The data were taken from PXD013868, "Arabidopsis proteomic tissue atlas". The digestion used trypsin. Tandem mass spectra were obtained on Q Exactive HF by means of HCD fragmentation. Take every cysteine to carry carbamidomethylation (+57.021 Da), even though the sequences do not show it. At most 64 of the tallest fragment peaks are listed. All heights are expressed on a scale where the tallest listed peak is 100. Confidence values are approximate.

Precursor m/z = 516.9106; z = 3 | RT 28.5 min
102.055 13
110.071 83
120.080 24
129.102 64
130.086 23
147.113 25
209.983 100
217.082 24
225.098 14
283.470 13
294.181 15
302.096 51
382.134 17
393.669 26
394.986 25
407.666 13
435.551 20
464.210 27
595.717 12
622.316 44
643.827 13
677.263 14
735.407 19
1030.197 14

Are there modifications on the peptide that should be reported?
No modifications to list.

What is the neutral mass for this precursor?
Applying (m/z − 1.00728) × 3 yields 1547.710 Da.

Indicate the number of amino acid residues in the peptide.
13 residues long.

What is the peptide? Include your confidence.
* DEHSHAHLAEQFK (99%)

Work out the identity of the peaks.
m/z 147.113: y1
m/z 294.181: y2
m/z 622.316: y5
m/z 735.407: y6
m/z 382.134: b3
m/z 677.263: b6
m/z 407.666: b7++
m/z 464.210: b8++
m/z 129.102: y1-H2O
m/z 130.086: y1-NH3
m/z 643.827: y11-H2O++
m/z 217.082: a2
m/z 225.098: int(HS)
m/z 102.055: imm(E)
m/z 110.071: imm(H)
m/z 120.080: imm(F)